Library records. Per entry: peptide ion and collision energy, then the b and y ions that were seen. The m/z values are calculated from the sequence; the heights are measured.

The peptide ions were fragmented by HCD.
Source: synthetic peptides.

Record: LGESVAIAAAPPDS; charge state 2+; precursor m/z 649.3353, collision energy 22
> 106.050 = 1 (y1)
> 221.077 = 1 (y2)
> 300.155 = 2 (b3)
> 318.130 = 8 (y3)
> 415.182 = 100 (y4)
> 486.219 = 15 (y5)
> 557.293 = 8 (b6)
> 628.294 = 30 (y7)
> 670.377 = 13 (b7)
> 741.414 = 5 (b8)
> 812.451 = 11 (b9)
> 883.488 = 17 (b10)
> 980.541 = 2 (b11)

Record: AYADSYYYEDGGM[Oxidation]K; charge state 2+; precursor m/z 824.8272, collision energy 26
> 147.113 = 3 (y1)
> 235.108 = 100 (b2)
> 294.148 = 3 (y2)
> 306.145 = 28 (b3)
> 351.170 = 3 (y3)
> 408.191 = 24 (y4)
> 421.172 = 23 (b4)
> 489.697 = 2 (y8 2+)
> 508.204 = 18 (b5)
> 523.218 = 22 (y5)
> 571.229 = 2 (y9 2+)
> 614.745 = 2 (y10 2+)
> 652.261 = 31 (y6)
> 671.267 = 15 (b6)
> 672.258 = 3 (y11 2+)
> 707.777 = 6 (y12 2+)
> 789.309 = 7 (y13 2+)
> 815.324 = 81 (y7)
> 834.330 = 8 (b7)
> 978.387 = 98 (y8)
> 997.394 = 2 (b8)
> 1141.451 = 43 (y9)
> 1228.483 = 41 (y10)
> 1343.510 = 41 (y11)
> 1414.547 = 46 (y12)

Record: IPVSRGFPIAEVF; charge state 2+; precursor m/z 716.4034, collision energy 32
> 166.086 = 42 (y1)
> 211.144 = 23 (b2)
> 265.155 = 54 (y2)
> 310.213 = 3 (b3)
> 379.221 = 12 (b7 2+)
> 394.197 = 2 (y3)
> 427.748 = 59 (b8 2+)
> 465.234 = 1 (y4)
> 484.290 = 28 (b9 2+)
> 519.808 = 37 (b10 2+)
> 553.346 = 5 (b5)
> 584.330 = 51 (b11 2+)
> 610.367 = 3 (b6)
> 633.864 = 2 (b12 2+)
> 675.371 = 6 (y6)
> 757.436 = 42 (b7)
> 854.488 = 18 (b8)
> 967.572 = 27 (b9)
> 1038.609 = 34 (b10)
> 1122.594 = 5 (y10)
> 1167.652 = 100 (b11)
> 1221.663 = 7 (y11)
> 1266.720 = 5 (b12)
> 1318.715 = 8 (y12)